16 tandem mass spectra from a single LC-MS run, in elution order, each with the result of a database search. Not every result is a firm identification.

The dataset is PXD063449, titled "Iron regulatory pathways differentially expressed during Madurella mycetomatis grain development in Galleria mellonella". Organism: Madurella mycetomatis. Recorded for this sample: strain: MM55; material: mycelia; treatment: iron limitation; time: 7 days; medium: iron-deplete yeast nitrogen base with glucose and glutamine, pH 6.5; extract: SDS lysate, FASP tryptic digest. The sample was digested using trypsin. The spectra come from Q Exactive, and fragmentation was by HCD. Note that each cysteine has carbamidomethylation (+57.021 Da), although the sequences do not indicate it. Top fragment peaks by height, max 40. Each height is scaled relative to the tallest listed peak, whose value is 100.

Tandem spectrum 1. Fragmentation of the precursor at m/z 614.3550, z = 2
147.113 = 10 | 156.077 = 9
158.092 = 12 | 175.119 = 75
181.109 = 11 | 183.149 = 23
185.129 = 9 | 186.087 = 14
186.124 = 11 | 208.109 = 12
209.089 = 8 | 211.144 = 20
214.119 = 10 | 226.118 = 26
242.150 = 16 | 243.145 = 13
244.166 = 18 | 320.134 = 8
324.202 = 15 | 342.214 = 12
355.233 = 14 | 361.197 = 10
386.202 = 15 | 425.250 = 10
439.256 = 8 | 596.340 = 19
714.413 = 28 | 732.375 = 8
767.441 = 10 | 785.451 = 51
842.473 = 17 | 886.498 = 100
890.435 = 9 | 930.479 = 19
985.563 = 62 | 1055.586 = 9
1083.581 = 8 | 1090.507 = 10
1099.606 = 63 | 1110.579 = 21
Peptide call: KNVTATPLLDR, probability 0.99
Modifications: none | Cleavages seen: 6 of 10 | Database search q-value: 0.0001 | Taxon: Madurella mycetomatis
Ions assigned: 158.092 -> y1-NH3, 175.119 -> y1, 183.149 -> int. PL-CO, 186.124 -> int. NV-CO, 211.144 -> int. PL, 214.119 -> int. NV, 226.118 -> b2-NH3, 243.145 -> b2, 324.202 -> b3-H2O, 342.214 -> b3, 386.202 -> y3-NH3, 425.250 -> b4-H2O, 439.256 -> int. PLLD, 596.340 -> y5-NH3, 714.413 -> y6, 767.441 -> y7-H2O, 785.451 -> y7, 886.498 -> y8, 985.563 -> y9, 1099.606 -> y10

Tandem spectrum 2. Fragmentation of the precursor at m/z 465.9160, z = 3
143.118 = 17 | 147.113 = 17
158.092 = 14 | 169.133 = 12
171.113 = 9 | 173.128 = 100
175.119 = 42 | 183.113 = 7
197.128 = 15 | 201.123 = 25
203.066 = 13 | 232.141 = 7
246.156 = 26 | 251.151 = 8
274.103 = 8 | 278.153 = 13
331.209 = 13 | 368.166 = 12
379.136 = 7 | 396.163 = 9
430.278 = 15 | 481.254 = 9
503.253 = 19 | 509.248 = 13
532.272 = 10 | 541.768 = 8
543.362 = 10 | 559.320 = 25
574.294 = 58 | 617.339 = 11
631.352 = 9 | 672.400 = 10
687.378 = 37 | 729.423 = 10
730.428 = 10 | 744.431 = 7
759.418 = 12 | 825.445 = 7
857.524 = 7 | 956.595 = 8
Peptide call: SLLSGNHLAGAEAR, probability 0.99
Modifications: none | Cleavages seen: 7 of 13 | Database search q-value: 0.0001 | Taxon: Madurella mycetomatis
Ions assigned: 158.092 -> y1-NH3, 173.128 -> a2, 175.119 -> y1, 183.113 -> b2-H2O, 201.123 -> b2, 246.156 -> y2, 251.151 -> int. HL, 396.163 -> int. SGNH, 503.253 -> y5, 541.768 -> y11++, 574.294 -> y6, 687.378 -> y7

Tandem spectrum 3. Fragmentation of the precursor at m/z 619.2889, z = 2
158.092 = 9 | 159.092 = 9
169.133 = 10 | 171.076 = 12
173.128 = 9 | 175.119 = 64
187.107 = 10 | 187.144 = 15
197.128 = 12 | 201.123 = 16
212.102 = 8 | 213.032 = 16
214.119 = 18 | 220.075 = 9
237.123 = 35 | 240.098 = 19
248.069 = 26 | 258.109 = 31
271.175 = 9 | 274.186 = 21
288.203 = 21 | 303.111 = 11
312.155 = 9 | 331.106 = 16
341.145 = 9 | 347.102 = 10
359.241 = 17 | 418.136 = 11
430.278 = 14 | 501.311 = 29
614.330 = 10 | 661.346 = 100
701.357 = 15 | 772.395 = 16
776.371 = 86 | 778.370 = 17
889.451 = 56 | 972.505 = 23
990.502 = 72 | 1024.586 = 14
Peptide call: SCTLDCAAALR, probability 0.99
Modifications: only the fixed ones | Cleavages seen: 9 of 10 | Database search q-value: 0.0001 | Taxon: Madurella mycetomatis
Ions assigned: 158.092 -> y1-NH3, 175.119 -> y1, 214.119 -> int. AAA, 220.075 -> a2, 248.069 -> b2, 271.175 -> y2-NH3, 288.203 -> y2, 303.111 -> int. CAA, 331.106 -> b3-H2O, 347.102 -> int. DCA, 359.241 -> y3, 418.136 -> int. DCAA, 430.278 -> y4, 501.311 -> y5, 661.346 -> y6, 776.371 -> y7, 889.451 -> y8, 972.505 -> y9-H2O, 990.502 -> y9

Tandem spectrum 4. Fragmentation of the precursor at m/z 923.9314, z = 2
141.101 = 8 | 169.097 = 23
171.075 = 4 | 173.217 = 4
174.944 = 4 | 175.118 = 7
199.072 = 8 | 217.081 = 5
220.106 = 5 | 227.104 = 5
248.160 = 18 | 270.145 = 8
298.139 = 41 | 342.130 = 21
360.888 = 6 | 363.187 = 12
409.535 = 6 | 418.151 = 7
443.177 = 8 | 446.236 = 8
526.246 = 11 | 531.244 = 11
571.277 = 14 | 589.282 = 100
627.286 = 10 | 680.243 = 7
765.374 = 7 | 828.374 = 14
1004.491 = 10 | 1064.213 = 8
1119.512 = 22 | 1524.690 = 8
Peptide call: ESTPAEIDTSNIPEDTK, probability 0.90
Modifications: none | Cleavages seen: 7 of 16 | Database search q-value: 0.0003 | Taxon: Madurella mycetomatis
Ions assigned: 141.101 -> int. PA-CO, 169.097 -> int. PA, 199.072 -> b2-H2O, 217.081 -> b2, 227.104 -> int. PE, 248.160 -> y2, 270.145 -> int. TPA, 298.139 -> int. PAE, 342.130 -> int. PED, 363.187 -> y3, 443.177 -> int. PEDT, 526.246 -> int. PAEID, 571.277 -> y5-H2O, 589.282 -> y5, 765.374 -> y14++, 1004.491 -> y9, 1119.512 -> y10

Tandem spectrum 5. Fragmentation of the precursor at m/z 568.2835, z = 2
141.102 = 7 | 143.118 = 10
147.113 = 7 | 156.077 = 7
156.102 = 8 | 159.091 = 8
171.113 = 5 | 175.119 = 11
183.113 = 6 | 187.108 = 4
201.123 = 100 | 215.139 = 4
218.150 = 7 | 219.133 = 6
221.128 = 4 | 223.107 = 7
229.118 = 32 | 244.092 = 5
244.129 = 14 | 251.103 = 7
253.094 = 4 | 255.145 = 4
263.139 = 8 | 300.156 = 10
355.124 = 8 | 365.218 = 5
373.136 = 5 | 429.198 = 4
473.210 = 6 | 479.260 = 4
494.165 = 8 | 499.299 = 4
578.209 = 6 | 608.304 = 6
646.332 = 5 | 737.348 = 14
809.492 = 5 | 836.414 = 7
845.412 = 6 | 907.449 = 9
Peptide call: DIAVEENFAK, probability 0.99
Modifications: none | Cleavages seen: 8 of 9 | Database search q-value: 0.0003 | Taxon: Madurella mycetomatis
Ions assigned: 143.118 -> int. AV-CO, 147.113 -> y1, 171.113 -> int. AV, 201.123 -> a2, 218.150 -> y2, 229.118 -> b2, 244.092 -> int. EN, 300.156 -> b3, 355.124 -> int. EEN-H2O, 365.218 -> y3, 373.136 -> int. EEN, 429.198 -> int. AVEE, 479.260 -> y4, 608.304 -> y5, 737.348 -> y6, 836.414 -> y7, 907.449 -> y8

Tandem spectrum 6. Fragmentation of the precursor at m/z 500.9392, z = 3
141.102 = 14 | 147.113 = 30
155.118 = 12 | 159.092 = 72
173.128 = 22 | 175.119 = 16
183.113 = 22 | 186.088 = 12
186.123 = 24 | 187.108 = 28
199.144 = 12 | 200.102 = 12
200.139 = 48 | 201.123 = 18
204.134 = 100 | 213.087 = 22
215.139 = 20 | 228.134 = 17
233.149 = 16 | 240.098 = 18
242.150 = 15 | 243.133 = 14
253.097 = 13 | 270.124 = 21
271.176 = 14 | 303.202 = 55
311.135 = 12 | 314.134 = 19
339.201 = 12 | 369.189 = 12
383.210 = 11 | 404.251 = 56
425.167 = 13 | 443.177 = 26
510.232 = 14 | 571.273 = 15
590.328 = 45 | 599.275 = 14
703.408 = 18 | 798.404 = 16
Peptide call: NLKPDTEIWTVGK, probability 0.99
Modifications: none | Cleavages seen: 7 of 12 | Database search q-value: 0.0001 | Taxon: Madurella mycetomatis
Ions assigned: 147.113 -> y1, 159.092 -> immonium W, 173.128 -> int. TV-CO, 183.113 -> int. TV-H2O, 186.123 -> y2-H2O, 187.108 -> y2-NH3, 200.139 -> a2, 201.123 -> int. TV, 204.134 -> y2, 213.087 -> int. PD, 215.139 -> int. EI-CO, 228.134 -> b2, 243.133 -> int. EI, 303.202 -> y3, 314.134 -> int. PDT, 339.201 -> b3-NH3, 404.251 -> y4, 443.177 -> int. PDTE, 590.328 -> y5, 703.408 -> y6, 798.404 -> b7

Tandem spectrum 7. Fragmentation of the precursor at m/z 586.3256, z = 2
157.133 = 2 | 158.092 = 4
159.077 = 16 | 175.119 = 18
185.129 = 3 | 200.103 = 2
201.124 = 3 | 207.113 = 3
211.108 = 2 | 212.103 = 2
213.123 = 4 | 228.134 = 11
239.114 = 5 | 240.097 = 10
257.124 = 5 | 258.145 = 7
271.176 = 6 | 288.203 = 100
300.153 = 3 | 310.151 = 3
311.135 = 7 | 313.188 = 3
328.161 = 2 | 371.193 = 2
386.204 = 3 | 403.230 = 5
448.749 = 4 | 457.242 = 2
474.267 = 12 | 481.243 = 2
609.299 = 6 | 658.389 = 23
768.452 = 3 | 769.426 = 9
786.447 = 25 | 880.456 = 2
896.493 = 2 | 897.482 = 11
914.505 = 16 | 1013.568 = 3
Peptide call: SAVQQAIADIR, probability 0.99
Modifications: none | Cleavages seen: 8 of 10 | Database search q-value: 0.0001 | Taxon: Madurella mycetomatis
Ions assigned: 157.133 -> int. AI-CO, 158.092 -> y1-NH3, 159.077 -> b2, 175.119 -> y1, 185.129 -> int. AI, 200.103 -> int. QA, 228.134 -> int. VQ, 257.124 -> int. QQ, 258.145 -> b3, 271.176 -> y2-NH3, 288.203 -> y2, 300.153 -> int. IAD, 313.188 -> int. QAI, 328.161 -> int. QQA, 371.193 -> int. AIAD, 386.204 -> b4, 403.230 -> y3, 448.749 -> y8-H2O++, 457.242 -> y4-NH3, 474.267 -> y4, 658.389 -> y6, 769.426 -> b8, 786.447 -> y7, 896.493 -> y8-H2O, 897.482 -> y8-NH3, 914.505 -> y8, 1013.568 -> y9

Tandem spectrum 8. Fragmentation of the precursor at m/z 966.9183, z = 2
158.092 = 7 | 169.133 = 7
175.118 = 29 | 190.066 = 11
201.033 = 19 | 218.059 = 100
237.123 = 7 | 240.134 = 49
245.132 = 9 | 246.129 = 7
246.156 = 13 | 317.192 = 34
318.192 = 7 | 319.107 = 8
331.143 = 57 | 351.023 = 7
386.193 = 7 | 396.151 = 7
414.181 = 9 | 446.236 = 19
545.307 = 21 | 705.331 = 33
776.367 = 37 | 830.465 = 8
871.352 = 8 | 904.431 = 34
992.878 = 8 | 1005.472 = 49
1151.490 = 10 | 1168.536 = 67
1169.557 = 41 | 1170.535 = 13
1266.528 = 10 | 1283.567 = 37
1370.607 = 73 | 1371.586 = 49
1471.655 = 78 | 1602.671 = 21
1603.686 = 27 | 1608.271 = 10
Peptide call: GCLMTSDYTQACVEAAR, probability 0.99
Modifications: only the fixed ones | Cleavages seen: 15 of 16 | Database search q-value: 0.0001 | Taxon: Madurella mycetomatis
Ions assigned: 158.092 -> y1-NH3, 175.118 -> y1, 190.066 -> a2, 218.059 -> b2, 245.132 -> int. LM, 246.156 -> y2, 317.192 -> y3, 331.143 -> b3, 446.236 -> y4, 545.307 -> y5, 705.331 -> y6, 776.367 -> y7, 904.431 -> y8, 1005.472 -> y9, 1168.536 -> y10, 1266.528 -> y11-NH3, 1283.567 -> y11, 1370.607 -> y12, 1471.655 -> y13, 1602.671 -> y14, 1603.686 -> y14 M+1

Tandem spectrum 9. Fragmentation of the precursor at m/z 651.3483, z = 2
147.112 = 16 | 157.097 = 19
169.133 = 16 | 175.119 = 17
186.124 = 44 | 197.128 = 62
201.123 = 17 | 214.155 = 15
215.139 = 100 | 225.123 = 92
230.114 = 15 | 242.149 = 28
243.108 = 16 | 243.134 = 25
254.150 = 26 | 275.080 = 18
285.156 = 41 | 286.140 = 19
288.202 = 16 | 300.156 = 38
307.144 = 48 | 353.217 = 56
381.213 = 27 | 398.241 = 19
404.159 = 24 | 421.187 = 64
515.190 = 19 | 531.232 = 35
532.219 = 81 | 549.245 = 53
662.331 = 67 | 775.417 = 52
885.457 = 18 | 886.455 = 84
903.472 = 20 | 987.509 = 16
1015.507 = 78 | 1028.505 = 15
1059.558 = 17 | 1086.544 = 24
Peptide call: ELGVQLIQNCK, probability 0.99
Modifications: only the fixed ones | Cleavages seen: 9 of 10 | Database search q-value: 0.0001 | Taxon: Madurella mycetomatis
Ions assigned: 147.112 -> y1, 157.097 -> int. GV, 214.155 -> int. QL-CO, 215.139 -> a2, 225.123 -> b2-H2O, 242.149 -> int. QL, 243.108 -> int. QN, 243.134 -> b2, 275.080 -> int. NC, 285.156 -> int. GVQ, 300.156 -> b3, 307.144 -> y2, 381.213 -> b4-H2O, 398.241 -> int. LGVQ, 404.159 -> y3-NH3, 421.187 -> y3, 531.232 -> y4-H2O, 532.219 -> y4-NH3, 549.245 -> y4, 662.331 -> y5, 775.417 -> y6, 886.455 -> y7-NH3, 903.472 -> y7, 1059.558 -> y9

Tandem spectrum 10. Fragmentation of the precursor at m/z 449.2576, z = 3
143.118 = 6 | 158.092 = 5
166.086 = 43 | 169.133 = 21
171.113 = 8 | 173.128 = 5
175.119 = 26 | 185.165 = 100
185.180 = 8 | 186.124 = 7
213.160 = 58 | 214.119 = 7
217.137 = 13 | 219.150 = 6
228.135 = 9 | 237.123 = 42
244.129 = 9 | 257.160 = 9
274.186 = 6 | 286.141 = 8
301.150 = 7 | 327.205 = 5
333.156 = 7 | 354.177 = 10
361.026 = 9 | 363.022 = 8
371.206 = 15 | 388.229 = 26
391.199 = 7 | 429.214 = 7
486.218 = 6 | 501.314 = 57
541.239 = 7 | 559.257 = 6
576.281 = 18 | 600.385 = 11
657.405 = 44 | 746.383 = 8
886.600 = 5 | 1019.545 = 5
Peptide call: KDQGFLGVINVR, probability 0.99
Modifications: none | Cleavages seen: 9 of 11 | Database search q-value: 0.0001 | Taxon: Madurella mycetomatis
Ions assigned: 158.092 -> y1-NH3, 175.119 -> y1, 244.129 -> b2, 257.160 -> y2-NH3, 274.186 -> y2, 327.205 -> int. VIN, 333.156 -> int. QGF, 354.177 -> b3-H2O, 371.206 -> y3-NH3, 388.229 -> y3, 429.214 -> b4, 501.314 -> y4, 559.257 -> b5-NH3, 576.281 -> b5, 600.385 -> y5, 657.405 -> y6, 746.383 -> b7

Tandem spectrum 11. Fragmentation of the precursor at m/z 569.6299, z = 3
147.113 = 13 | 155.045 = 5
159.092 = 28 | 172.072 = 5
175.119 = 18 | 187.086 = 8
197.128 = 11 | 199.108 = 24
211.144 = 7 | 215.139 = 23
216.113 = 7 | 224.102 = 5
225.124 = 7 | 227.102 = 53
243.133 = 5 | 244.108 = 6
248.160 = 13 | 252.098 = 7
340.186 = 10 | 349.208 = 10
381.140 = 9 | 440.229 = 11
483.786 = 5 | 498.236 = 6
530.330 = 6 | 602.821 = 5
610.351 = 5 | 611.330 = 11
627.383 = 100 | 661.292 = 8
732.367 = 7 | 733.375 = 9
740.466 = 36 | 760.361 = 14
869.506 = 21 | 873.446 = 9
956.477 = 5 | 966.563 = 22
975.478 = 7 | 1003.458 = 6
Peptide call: ELGWPRDEYVLTTK, probability 0.90
Modifications: none | Cleavages seen: 5 of 13 | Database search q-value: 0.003 | Taxon: Madurella mycetomatis
Ions assigned: 147.113 -> y1, 159.092 -> immonium W, 215.139 -> a2, 225.124 -> b2-H2O, 243.133 -> b2, 248.160 -> y2, 349.208 -> y3, 602.821 -> y10-NH3++, 611.330 -> y10++, 661.292 -> int. PRDEY, 760.361 -> int. PRDEYV
Likely co-fragmented peptide: GNPELPLLER (2+), giving 172.072 -> b2, 175.119 -> y1, 530.330 -> y4, 627.383 -> y5, 740.466 -> y6, 869.506 -> y7, 966.563 -> y8

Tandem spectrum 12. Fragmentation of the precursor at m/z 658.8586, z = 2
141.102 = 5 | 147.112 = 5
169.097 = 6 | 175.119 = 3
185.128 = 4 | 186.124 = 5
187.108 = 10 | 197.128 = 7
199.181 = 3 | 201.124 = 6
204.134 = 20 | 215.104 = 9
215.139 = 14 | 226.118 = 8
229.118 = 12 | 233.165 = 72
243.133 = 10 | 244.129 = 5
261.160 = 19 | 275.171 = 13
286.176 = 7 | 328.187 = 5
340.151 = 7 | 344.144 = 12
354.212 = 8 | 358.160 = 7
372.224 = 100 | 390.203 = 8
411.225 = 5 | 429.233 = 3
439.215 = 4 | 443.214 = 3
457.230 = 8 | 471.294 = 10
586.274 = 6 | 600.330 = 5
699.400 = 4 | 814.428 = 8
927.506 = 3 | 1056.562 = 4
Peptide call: FIELDVEVPAGK, probability 0.99
Modifications: none | Cleavages seen: 10 of 11 | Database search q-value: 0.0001 | Taxon: Madurella mycetomatis
Ions assigned: 141.102 -> int. PA-CO, 147.112 -> y1, 169.097 -> int. PA, 186.124 -> y2-H2O, 187.108 -> y2-NH3, 197.128 -> int. VP, 201.124 -> int. LD-CO, 204.134 -> y2, 215.104 -> int. DV, 215.139 -> int. IE-CO, 226.118 -> int. PAG, 229.118 -> int. LD, 233.165 -> a2, 243.133 -> int. IE, 261.160 -> b2, 275.171 -> y3, 328.187 -> int. LDV, 340.151 -> int. ELD-H2O, 344.144 -> int. DVE, 354.212 -> y4-H2O, 358.160 -> int. ELD, 372.224 -> y4, 390.203 -> b3, 443.214 -> int. DVEV, 457.230 -> int. ELDV, 471.294 -> y5, 600.330 -> y6, 699.400 -> y7, 814.428 -> y8, 927.506 -> y9, 1056.562 -> y10

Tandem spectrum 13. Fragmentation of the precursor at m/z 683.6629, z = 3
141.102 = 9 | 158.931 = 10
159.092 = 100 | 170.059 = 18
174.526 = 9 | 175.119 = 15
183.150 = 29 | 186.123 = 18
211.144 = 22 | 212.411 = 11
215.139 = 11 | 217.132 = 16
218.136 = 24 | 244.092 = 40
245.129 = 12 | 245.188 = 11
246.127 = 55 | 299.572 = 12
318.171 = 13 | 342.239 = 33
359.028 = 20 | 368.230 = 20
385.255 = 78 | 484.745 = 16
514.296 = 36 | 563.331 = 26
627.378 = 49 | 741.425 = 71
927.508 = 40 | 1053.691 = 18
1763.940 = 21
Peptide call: CINEYAEEIWNIEPLR, probability 0.90
Modifications: only the fixed ones | Cleavages seen: 6 of 15 | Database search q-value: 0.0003 | Taxon: Madurella mycetomatis
Ions assigned: 159.092 -> immonium W, 175.119 -> y1, 183.150 -> int. PL-CO, 211.144 -> int. PL, 244.092 -> int. NE, 246.127 -> a2, 368.230 -> y3-NH3, 385.255 -> y3, 514.296 -> y4, 627.378 -> y5, 741.425 -> y6, 927.508 -> y7

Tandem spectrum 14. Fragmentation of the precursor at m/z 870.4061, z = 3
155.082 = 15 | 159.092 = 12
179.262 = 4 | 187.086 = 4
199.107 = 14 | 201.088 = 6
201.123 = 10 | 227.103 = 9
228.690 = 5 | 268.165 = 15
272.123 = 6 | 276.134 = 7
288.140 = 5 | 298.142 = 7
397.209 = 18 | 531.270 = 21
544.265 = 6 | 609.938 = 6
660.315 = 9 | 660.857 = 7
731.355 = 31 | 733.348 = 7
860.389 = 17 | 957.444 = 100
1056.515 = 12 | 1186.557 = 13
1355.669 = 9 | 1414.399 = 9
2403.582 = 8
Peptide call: TTSFQWYGWPGLEVPEAEAGPMR, probability 0.90
Modifications: none | Cleavages seen: 7 of 22 | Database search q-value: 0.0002 | Taxon: Madurella mycetomatis
Ions assigned: 155.082 -> int. PG, 159.092 -> immonium W, 199.107 -> int. PE-CO, 201.088 -> int. EA, 227.103 -> int. PE, 268.165 -> int. PGL, 272.123 -> b3-H2O, 276.134 -> int. FQ, 298.142 -> int. PEA, 397.209 -> int. PGLE, 531.270 -> y5, 660.315 -> y6, 731.355 -> y7, 860.389 -> y8, 957.444 -> y9, 1056.515 -> y10, 1355.669 -> y13

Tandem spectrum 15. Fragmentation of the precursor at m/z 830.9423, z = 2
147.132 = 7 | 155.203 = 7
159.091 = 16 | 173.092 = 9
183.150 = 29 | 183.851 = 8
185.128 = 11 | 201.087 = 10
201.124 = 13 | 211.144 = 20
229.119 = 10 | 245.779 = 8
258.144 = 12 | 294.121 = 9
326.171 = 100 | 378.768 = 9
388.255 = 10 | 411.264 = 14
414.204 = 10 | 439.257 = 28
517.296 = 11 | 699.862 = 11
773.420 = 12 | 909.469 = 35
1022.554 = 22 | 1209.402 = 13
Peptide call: AEPLDLISAFSELQK, probability 0.90
Modifications: none | Cleavages seen: 5 of 14 | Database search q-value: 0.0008 | Taxon: Madurella mycetomatis
Ions assigned: 173.092 -> a2, 201.087 -> b2, 258.144 -> y2-NH3, 326.171 -> int. PLD, 388.255 -> y3, 439.257 -> int. PLDL, 517.296 -> y4, 909.469 -> y8, 1022.554 -> y9

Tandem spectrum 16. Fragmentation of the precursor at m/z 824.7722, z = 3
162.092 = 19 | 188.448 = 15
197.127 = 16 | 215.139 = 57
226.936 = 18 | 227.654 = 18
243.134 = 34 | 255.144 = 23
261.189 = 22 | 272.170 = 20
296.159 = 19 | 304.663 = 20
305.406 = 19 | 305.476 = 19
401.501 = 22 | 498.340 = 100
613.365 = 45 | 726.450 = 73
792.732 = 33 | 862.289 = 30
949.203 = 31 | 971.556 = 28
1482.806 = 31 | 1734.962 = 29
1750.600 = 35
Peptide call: ELAMSDGDRTELLTTILDILPR, probability 0.60
Ions assigned: 215.139 -> a2, 243.134 -> b2, 255.144 -> y2-NH3, 272.170 -> y2, 296.159 -> b3-H2O, 498.340 -> y4, 613.365 -> y5, 726.450 -> y6